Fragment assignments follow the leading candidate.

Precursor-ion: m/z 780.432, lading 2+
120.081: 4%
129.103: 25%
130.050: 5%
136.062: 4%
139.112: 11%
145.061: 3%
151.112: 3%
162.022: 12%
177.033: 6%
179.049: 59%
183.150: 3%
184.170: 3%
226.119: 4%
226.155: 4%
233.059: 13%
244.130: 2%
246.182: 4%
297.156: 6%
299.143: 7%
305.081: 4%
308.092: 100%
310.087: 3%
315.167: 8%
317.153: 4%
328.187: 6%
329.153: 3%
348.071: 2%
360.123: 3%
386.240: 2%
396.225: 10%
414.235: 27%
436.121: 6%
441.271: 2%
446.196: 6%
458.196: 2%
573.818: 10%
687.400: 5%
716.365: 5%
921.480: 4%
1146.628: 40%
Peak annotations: 120.081 imm. F; 297.156 b3-H2O; 315.167 b3; 386.240 a4; 396.225 b4-H2O; 414.235 b4; 573.818 y10²⁺; 687.400 y12²⁺; 921.480 y8; 1146.628 y10
Call: ADKVPKTAENFRAL - 0.90
Modified residues: none | Chemical formula: C69H114N20O21 | Explained intensity: 27% | Cleavages seen: 4 of 13 | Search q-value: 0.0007 | Taxon: Mus musculus | Measured neutral mass: 1558.849 Da | Residues the ladder does not order: A1-D2, P5-K6, T7-L14

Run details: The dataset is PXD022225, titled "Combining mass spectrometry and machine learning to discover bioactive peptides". In terms of species, the sample is from Mus musculus. The peptides were analyzed without enzymatic digestion. Fragmentation was carried out by HCD.